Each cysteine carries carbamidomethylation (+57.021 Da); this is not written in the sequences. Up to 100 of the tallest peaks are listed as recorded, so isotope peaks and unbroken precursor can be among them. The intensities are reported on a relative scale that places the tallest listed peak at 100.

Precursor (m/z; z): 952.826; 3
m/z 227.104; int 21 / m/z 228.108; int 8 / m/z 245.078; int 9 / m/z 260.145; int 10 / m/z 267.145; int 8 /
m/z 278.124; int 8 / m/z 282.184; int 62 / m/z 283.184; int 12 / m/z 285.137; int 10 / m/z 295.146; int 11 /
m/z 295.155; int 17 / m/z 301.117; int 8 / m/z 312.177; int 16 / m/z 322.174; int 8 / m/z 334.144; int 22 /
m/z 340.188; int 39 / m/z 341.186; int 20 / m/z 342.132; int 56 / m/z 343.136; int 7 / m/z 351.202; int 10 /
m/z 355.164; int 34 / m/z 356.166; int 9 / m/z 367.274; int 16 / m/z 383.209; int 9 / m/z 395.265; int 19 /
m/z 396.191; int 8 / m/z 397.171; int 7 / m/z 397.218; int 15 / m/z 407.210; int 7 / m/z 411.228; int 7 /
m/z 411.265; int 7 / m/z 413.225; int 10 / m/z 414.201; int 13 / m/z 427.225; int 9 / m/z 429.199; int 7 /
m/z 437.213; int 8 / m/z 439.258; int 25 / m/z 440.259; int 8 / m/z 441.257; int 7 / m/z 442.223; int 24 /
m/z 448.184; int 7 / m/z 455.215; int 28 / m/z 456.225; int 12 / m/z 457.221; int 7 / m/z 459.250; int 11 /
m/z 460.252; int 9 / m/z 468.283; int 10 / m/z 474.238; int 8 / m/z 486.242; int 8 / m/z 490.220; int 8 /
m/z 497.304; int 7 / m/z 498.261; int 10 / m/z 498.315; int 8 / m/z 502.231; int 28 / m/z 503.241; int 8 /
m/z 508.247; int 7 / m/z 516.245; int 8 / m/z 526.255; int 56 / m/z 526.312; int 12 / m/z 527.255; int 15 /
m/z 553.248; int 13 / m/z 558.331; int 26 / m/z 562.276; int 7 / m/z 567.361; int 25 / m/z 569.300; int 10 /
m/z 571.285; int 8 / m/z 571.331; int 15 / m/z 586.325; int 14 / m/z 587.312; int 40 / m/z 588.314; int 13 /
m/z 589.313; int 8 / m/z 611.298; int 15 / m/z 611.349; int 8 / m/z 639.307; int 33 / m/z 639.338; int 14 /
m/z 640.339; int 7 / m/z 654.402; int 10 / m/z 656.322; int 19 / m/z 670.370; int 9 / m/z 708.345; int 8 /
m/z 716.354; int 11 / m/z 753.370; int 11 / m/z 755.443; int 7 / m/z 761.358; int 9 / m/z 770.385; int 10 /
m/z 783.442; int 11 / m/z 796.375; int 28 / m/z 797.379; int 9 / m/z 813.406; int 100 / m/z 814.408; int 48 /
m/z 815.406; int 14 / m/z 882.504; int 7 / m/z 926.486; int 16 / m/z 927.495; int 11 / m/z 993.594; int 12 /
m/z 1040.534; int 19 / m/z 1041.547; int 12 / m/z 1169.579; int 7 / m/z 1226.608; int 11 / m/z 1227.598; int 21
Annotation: 312.18 y2 | 459.25 y3 | 587.31 y4 | 716.35 y5 | 813.41 y6 | 407.21 y6^2 | 926.49 y7 | 1040.53 y8 | 1169.58 y9 | 1226.61 y10 | 245.08 b2 | 342.13 b3 | 455.22 b4 | 526.26 b5 | 639.34 b6 | 770.39 b7 | 295.16 y2-NH3 | 442.22 y3-NH3 | 569.30 y4-H2O | 796.38 y6-NH3 | 437.21 b4-H2O | 508.25 b5-H2O | 427.23 a4 | 498.26 a5 | 282.18 int. PLA | 301.12 int. GEN | 334.14 int. FGE | 340.19 int. EPL | 355.16 int. PEQ | 395.27 int. PLAI | 411.23 int. EPLA | 414.20 int. GENL | 439.26 int. PEIV | 448.18 int. FGEN | 468.28 int. KPEI | 486.24 int. MKPE | 502.23 int. PEQF | 526.31 int. PLAIM | 586.33 int. PEIVF | 654.40 int. PLAIMK | 343.14 b3 13C | 356.17 int. PEQ 13C | 440.26 int. PEIV 13C | 527.26 b5 13C | 588.31 y4 13C | 589.31 y4 13C2 | 640.34 b6 13C | 797.38 y6-NH3 13C | 814.41 y6 13C | 815.41 y6 13C2 | 927.50 y7 13C
Top hit: DEPLAIMKPEIVFFGENLPEQFHR (0.99)
Formula: C132H198N32O37S | Calculated monoisotopic mass: 2855.4316 Da | Bonds covered: 15 of 23 | Source protein: NAD-dependent protein deacetylase sirtuin-1 (SIRT1, Q96EB6) | Protein positions: 401-424 | Peptide ends: one end was not made by the enzyme | Residues whose order the peaks leave open: D1-E2, K8-F14, H23-R24

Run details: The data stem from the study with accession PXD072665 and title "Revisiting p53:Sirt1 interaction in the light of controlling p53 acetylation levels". Sample: Homo sapiens. Sample conditions: material: recombinant Sirt1; treatment: DSBU cross-linking; extract: AspN and trypsin digest. The proteins underwent trypsin digestion.